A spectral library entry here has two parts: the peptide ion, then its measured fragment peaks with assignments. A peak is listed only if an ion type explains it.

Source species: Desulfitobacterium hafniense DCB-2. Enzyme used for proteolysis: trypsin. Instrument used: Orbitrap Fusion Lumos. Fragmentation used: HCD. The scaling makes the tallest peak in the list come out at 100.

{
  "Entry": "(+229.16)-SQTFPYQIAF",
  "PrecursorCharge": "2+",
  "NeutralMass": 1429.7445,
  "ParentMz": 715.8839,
  "mz": [101.071,120.081,136.076,157.134,166.087,185.129,214.156,230.171,233.129,237.124,242.151,261.125,289.209,292.130,317.204,389.184,417.268,445.263,518.316,528.300,536.250,546.311,665.385,675.369,693.380,790.432,925.501,935.484,953.496,1053.560,1081.554],
  "intensity": [6,23,3,4,12,3,5,7,27,6,2,16,1,5,6,23,4,16,11,17,1,57,27,13,100,5,13,1,30,9,20],
  "assignment": ["imm(Q)","imm(F)","imm(Y)","int(IA-CO)","y1","int(IA)","int(QI-CO)","cleaved tag","int(PY-CO)","y2","int(QI)","int(PY)","a1","int(YQ)","b1","int(PYQ)","a2","b2","a3","b3-H2O","int(FPYQ)","b3","a4","b4-H2O","b4","b5","a6","b6-H2O","b6","a7","b7"]
}
Confidence: 0.99